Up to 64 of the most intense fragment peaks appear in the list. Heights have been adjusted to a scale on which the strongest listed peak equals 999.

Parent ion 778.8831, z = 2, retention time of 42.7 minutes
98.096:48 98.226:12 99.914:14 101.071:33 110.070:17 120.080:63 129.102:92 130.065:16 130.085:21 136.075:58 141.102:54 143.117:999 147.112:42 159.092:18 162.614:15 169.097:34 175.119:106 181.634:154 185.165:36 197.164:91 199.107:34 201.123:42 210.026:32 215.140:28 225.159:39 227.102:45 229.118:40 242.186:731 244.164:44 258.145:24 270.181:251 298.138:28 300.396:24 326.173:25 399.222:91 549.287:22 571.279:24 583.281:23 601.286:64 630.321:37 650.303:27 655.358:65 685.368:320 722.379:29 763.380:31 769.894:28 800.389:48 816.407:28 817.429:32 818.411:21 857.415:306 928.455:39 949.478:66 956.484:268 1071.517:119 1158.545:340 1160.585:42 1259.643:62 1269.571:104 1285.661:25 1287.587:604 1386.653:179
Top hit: [+57.0215]-IVESDVGDSFYIR
Probability: 85%
PTMs: carbamidomethylation on the N-terminus; Chemical formula: C69H105N17O24; Calculated monoisotopic mass: 1555.7518 Da; Precursor error: -0.1 ppm; Matched intensity: 75%; Bonds covered: 10 of 12; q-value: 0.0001; From protein: Tight junction protein 1 (Tjp1, P39447); Protein positions: 510-522
Annotation:
  120.08 imm(F)
  136.08 imm(Y)
  143.12 a1
  175.12 y1
  201.12 VE-28 internal
  229.12 VE internal
  242.19 a2
  270.18 b2
  399.22 b3
  601.29 b5
  685.37 y5
  800.39 y6
  857.42 y7
  956.48 y8
  1071.52 y9
  1158.55 y10
  1269.57 b11
  1287.59 y11
  1386.65 y12

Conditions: The sample under study is from Mus musculus. Conditions of this sample: material: keratinocytes; genotype: Cre-inducible TurboID-MAP3K1 transgenic. Proteolysis was carried out with trypsin. The peptide ions were fragmented by HCD; the mass spectrometer was Orbitrap Eclipse.